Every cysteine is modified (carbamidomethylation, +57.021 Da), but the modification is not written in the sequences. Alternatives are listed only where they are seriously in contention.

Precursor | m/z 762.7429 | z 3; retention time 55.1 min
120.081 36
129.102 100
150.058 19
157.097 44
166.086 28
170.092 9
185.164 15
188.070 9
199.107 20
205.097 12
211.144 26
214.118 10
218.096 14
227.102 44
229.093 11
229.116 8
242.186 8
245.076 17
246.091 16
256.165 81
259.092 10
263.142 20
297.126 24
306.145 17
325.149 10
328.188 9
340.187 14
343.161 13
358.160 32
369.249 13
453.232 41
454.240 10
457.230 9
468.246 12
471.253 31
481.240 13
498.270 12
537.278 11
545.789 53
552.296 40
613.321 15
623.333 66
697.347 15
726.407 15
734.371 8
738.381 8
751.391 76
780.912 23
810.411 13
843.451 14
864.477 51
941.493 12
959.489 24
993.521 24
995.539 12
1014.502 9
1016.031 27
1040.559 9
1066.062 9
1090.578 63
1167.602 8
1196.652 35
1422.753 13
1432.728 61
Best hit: GVVLDEIKPSSAPELQAVRMF - confident, 99%
Monoisotopic mass: 2285.2090 Da
Error: -0.9 ppm
Intensity explained: 76%
From protein: Coatomer subunit epsilon (COPE, O14579)
Location: 67-87
Neutral mass: 2285.207 Da
Order not shown by the fragments: G1-V2, D5-E6, P9-A12
Peak labels: Imm-F = 120.081, a2 = 129.102, b2 = 157.097, y1 = 166.086, int. PE-28 = 199.107, int. PE = 227.102, int. LD = 229.116, int. IK = 242.186, int. DE = 245.076, b3 = 256.165, y2 = 297.126, int. VLD = 328.188, int. PEL = 340.187, int. PSSA = 343.161, int. LDE = 358.160, b4 = 369.249, y3 = 453.232, int. VLDE = 457.230, int. PELQ = 468.246, y9-17^2 = 537.278, y9^2 = 545.789, y4 = 552.296, b6 = 613.321, y5 = 623.333, b7 = 726.407, y6-17 = 734.371, y6 = 751.391, y14^2 = 780.912, y7 = 864.477, y17^2 = 959.489, y8 = 993.521, y18^2 = 1016.031, y9 = 1090.578, b12 = 1196.652, b14 = 1422.753, y13 = 1432.728

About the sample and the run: The analysed material came from Homo sapiens. The study asks whether arginines in the RG-rich regions of the human RNA-binding protein PRRC2B are methylated. HA-tagged PRRC2B was immunoprecipitated from transfected HEK 293T cells, digested with chymotrypsin and analysed by LC-MS/MS to map methylated arginines. Sample details: strain: HEK 293T; extract: chymotrypsin digest. Peptides were produced with chymotrypsin as the protease. The mass spectrometer used was Q Exactive, with HCD as the fragmentation method.